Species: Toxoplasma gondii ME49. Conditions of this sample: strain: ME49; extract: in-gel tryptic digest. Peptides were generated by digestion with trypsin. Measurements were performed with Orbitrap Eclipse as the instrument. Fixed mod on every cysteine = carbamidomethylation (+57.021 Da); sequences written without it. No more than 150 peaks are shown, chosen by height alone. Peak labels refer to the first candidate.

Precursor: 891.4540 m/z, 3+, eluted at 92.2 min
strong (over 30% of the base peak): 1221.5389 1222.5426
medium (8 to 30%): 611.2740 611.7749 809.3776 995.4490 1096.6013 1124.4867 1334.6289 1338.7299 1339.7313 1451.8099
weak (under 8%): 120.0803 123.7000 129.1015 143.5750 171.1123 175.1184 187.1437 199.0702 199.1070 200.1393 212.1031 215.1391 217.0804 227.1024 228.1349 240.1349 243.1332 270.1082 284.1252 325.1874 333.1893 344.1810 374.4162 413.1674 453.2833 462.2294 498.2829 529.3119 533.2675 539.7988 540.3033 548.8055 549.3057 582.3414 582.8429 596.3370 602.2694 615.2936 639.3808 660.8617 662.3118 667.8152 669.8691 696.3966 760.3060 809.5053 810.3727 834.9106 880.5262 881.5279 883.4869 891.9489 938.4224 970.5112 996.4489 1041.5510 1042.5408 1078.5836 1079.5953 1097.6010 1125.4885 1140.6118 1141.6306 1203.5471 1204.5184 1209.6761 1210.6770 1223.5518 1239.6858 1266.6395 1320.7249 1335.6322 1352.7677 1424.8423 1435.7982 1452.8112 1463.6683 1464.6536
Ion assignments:
y11+ 1221.54
y11+ isotope 1222.54
y11++ 611.27
y9+ 995.45
b13+ 1338.73
b14+ 1451.81
b11+ 1096.60
y12+ 1334.63
b13+ isotope 1339.73
y11++ isotope 611.77
y7+ 809.38
y10+ 1124.49
b11-H2O+ 1078.58
b11++ 548.81
y5+ 533.27
y9+ isotope 996.45
y13+ 1463.67
b11-H2O++ 539.80
b14+ isotope 1452.81
b11+ isotope 1097.60
y11+ 2nd isotope 1223.55
b9+ 880.53
y6+ 662.31
y12+ isotope 1335.63
b11-H2O+ isotope 1079.60
y3+ 333.19
y8+ 938.42
b12+ 1209.68
b7+ 696.40
b11-H2O++ isotope 540.30
b12+ isotope 1210.68
b11++ isotope 549.31
internal PE 227.10
internal PE-CO 199.11
y10+ isotope 1125.49
b12-H2O++ 596.34
b6+ 639.38
internal TL 215.14
y12++ 667.82
internal PEGE 413.17
internal LE 243.13
b13-H2O+ 1320.72
y11-H2O++ 602.27
y11-NH3+ 1204.52
b13-H2O++ 660.86
imm. F 120.08
internal DT 217.08
internal PNL 325.19
internal PEG 284.13
b4+ 453.28
y4+ 462.23
internal NL-CO 200.14
internal TLE 344.18
y1+ 175.12
internal TL-CO 187.14
b13++ 669.87
b9+ isotope 881.53
b10++ 498.28
internal NL 228.13
internal PN 212.10
internal DT-H2O 199.07
internal GL 171.11
Rank 1: KPNLSVGLADTLELPEGEFEAETGR (confidence 0.99)
PTMs: none
Formula: C116H186N30O42
Calculated mass: 2671.3341 Da
Matched intensity: 85%
Cleavages seen: 18 of 24
Protein's organism: Toxoplasma gondii